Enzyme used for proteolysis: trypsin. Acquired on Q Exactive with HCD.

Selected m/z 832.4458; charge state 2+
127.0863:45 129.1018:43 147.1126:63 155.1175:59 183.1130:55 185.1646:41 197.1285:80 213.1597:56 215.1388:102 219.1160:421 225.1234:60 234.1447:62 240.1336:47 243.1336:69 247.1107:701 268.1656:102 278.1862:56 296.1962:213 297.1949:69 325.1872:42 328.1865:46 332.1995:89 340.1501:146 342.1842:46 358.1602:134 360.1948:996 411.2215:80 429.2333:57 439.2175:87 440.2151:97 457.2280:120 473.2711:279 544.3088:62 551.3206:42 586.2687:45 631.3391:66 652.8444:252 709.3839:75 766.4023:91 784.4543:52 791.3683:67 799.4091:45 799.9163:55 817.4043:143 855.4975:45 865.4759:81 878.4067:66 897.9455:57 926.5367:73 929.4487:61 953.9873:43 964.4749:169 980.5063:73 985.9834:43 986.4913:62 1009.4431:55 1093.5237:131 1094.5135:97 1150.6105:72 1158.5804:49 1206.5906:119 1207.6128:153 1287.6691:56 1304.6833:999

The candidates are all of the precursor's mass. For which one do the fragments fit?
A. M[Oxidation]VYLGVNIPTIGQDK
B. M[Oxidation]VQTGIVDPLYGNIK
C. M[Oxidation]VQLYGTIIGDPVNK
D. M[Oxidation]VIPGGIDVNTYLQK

D, i.e. M[Oxidation]VIPGGIDVNTYLQK.

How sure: 90%
Explained peaks: 1304.68: y12+; 360.19: b3+; 247.11: b2+; 219.12: a2+; 652.84: y12++; 296.20: b3-CH4SO+; 268.17: int IPG; 440.22: int PGGID; 766.40: y6+; 332.20: a3+; 865.48: y7+; 709.38: y13++; 980.51: y8+; 1150.61: y10+; 147.11: y1+; 1287.67: y12-NH3+; 213.16: int VI; 183.11: b2-CH4SO+; 328.19: int IDV; 342.18: b3-H2O+; 799.41: b8+; 129.10: y1-H2O+; 551.32: y4+; 325.19: int IPGG; 185.16: int VI-CO